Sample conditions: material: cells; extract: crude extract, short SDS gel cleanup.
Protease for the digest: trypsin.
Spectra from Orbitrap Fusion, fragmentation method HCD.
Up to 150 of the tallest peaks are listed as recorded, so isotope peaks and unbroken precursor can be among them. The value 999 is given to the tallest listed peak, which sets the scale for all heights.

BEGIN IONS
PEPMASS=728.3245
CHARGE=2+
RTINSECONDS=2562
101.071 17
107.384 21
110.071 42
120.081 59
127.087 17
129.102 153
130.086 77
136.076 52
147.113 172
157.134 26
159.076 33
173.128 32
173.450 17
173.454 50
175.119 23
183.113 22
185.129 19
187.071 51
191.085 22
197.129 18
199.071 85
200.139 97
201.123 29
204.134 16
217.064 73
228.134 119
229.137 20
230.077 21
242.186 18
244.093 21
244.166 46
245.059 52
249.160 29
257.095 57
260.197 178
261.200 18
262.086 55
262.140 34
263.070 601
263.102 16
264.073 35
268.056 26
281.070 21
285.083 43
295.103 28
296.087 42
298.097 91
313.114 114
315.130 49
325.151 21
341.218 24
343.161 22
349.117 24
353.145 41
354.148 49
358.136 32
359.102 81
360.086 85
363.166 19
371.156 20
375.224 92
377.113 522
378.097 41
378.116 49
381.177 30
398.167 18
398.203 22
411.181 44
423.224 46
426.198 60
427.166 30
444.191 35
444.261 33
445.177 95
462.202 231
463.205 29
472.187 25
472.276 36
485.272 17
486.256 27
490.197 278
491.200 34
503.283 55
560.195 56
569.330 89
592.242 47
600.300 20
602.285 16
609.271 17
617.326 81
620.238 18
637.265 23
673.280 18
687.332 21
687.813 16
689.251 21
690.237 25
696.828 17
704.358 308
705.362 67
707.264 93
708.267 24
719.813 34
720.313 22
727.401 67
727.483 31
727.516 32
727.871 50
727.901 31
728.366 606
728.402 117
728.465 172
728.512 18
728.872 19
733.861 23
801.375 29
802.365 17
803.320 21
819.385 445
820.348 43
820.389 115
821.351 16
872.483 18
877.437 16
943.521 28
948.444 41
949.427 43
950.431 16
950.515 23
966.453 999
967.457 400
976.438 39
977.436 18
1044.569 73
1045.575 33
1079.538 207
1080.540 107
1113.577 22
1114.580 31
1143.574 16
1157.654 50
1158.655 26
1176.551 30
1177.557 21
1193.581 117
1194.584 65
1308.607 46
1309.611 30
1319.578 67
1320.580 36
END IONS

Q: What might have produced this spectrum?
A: M(ox)DNIFDSNQDIK (prob. 0.99)

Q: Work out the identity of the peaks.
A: 101.071: Imm-Q | 120.081: Imm-F | 129.102: y1-H2O | 130.086: y1-NH3 | 147.113: y1 | 199.071: b2-CH4SO | 200.139: internal-NI-CO | 228.134: internal-NI | 229.137: internal-NI iso1 | 230.077: internal-DN | 242.186: y2-H2O | 244.093: internal-QD | 245.059: b2-H2O | 260.197: y2 | 261.200: y2 iso1 | 263.070: b2 | 263.102: internal-FD | 264.073: b2 iso1 | 313.114: b3-CH4SO | 343.161: internal-DNI | 349.117: a3 | 358.136: internal-NQD | 359.102: b3-H2O | 360.086: b3-NH3 | 375.224: y3 | 377.113: b3 | 378.116: b3 iso1 | 426.198: b4-CH4SO | 462.202: a4 | 463.205: a4 iso1 | 472.187: b4-H2O | 485.272: y4-H2O | 486.256: y4-NH3 | 490.197: b4 | 491.200: b4 iso1 | 503.283: y4 | 600.300: y5-NH3 | 609.271: a5 | 617.326: y5 | 620.238: b5-NH3 | 637.265: b5 | 687.332: y6-NH3 | 704.358: y6 | 705.362: y6 iso1 | 719.813: precursor-NH3^2+ | 720.313: precursor-NH3^2+ iso1 | 801.375: y7-H2O | 802.365: y7-NH3 | 819.385: y7 | 820.389: y7 iso1 | 948.444: y8-H2O | 949.427: y8-NH3 | 950.431: y8-NH3 iso1 | 966.453: y8 | 967.457: y8 iso1 | 1079.538: y9 | 1080.540: y9 iso1 | 1176.551: y10-NH3 | 1177.557: y10-NH3 iso1 | 1193.581: y10 | 1194.584: y10 iso1 | 1308.607: y11 | 1309.611: y11 iso1